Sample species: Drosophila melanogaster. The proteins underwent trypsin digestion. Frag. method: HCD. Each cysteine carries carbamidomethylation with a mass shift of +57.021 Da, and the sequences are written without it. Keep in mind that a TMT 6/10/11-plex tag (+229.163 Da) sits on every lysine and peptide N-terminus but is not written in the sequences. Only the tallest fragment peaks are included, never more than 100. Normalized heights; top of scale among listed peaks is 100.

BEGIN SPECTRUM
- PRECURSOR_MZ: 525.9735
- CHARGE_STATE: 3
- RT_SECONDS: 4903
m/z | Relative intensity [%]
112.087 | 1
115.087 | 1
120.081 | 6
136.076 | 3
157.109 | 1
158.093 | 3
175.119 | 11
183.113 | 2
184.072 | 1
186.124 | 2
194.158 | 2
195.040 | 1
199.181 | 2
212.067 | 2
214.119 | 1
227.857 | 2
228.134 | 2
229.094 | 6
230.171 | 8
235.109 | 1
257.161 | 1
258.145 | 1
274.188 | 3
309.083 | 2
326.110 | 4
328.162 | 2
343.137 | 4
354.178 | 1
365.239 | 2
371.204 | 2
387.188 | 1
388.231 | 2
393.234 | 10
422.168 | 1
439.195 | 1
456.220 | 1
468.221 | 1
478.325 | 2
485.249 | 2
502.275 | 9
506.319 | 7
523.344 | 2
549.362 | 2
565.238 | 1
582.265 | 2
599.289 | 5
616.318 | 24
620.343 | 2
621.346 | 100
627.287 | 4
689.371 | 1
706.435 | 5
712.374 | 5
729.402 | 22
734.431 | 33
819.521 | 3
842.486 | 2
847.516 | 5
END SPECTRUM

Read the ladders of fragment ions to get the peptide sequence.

Precursor at m/z 525.9735 and 3+, hence neutral mass 1574.899 Da.

y ions read from the C-terminal end; the starting point is water plus a proton (19.018):
y1 175.119: +156.101 = R
y2 274.188: +99.069 = V
y3 388.231: +114.043 = N
y4 502.275: +114.044 = N
y5 616.318: +114.043 = N
y6 729.402: +113.084 = L/I
y7 842.486: +113.084 = L/I
Subtracting the last y ion from MH+: 733.42 = an open gap

From a start of one proton (1.007), the b ions read from the N-terminal end:
b1 393.234: +392.227 = Y with the terminal +229.16
b2 506.319: +113.085 = L/I
b3 621.346: +115.027 = D
b4 734.431: +113.085 = L/I
b5 847.516: +113.085 = L/I

The peptide YLDLILNNNVR is the match, with a theoretical mass of 1574.898 Da. The mass differences alone cannot distinguish L from I.

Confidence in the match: very high
Peak labels: 112.087 is imm. R-17; 136.076 is imm. Y; 157.109 is y1-18; 158.093 is y1-17; 175.119 is y1; 186.124 is int. NV-28; 214.119 is int. NV; 228.134 is int. LN; 229.094 is int. NN; 230.171 is cleaved tag; 257.161 is y2-17; 274.188 is y2; 328.162 is int. NNV; 343.137 is int. NNN; 365.239 is a1; 371.204 is y3-17; 388.231 is y3; 393.234 is b1; 456.220 is int. LNNN; 478.325 is a2; 485.249 is y4-17; 502.275 is y4; 506.319 is b2; 599.289 is y5-17; 616.318 is y5; 621.346 is b3; 706.435 is a4; 712.374 is y6-17; 729.402 is y6; 734.431 is b4; 819.521 is a5; 842.486 is y7; 847.516 is b5